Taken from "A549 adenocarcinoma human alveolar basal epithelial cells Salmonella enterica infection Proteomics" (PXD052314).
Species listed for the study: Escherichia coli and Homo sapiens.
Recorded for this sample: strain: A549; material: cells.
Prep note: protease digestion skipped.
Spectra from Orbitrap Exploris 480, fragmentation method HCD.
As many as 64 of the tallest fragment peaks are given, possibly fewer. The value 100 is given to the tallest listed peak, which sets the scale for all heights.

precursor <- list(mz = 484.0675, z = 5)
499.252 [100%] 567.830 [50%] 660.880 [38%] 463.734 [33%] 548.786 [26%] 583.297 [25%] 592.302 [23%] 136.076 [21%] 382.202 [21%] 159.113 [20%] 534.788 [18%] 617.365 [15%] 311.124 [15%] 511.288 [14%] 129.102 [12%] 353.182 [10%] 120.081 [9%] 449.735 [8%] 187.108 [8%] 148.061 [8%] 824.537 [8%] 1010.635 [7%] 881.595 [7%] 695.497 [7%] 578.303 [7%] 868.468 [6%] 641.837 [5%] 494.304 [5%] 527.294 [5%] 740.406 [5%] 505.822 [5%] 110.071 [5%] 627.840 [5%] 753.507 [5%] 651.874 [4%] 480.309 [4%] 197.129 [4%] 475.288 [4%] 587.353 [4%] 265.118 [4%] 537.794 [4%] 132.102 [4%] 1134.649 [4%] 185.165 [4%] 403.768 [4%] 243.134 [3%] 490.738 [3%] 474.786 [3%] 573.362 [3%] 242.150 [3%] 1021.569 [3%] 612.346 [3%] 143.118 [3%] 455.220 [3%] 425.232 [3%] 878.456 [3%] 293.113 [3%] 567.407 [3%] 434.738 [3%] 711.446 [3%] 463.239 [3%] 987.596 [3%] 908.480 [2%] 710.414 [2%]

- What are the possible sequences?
  1. SRRHPEYAVSVLLRLAKEYE, probability 0.99

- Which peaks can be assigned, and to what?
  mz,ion
148.061,y1
311.124,y2
908.480,y7
1021.569,y8
511.288,y8^2
1134.649,y9
567.830,y9^2
617.365,y10^2
660.880,y11^2
710.414,y12^2
382.202,b6^2
463.734,b7^2
499.252,b8^2
548.786,b9^2
592.302,b10^2
641.837,b11^2
293.113,y2-18
651.874,y11-18^2
455.220,b7-17^2
490.738,b8-17^2
583.297,b10-18^2
159.113,internal-VS-28
187.108,internal-VS
110.071,H immonium
136.076,Y immonium

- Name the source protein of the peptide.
  Albumin (ALB, P02769, Bos taurus), residues 358 to 377.

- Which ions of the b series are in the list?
  b6, b7, b8, b9, b10 and b11.

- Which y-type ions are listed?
  y1, y2, y7, y8, y9, y10, y11 and y12.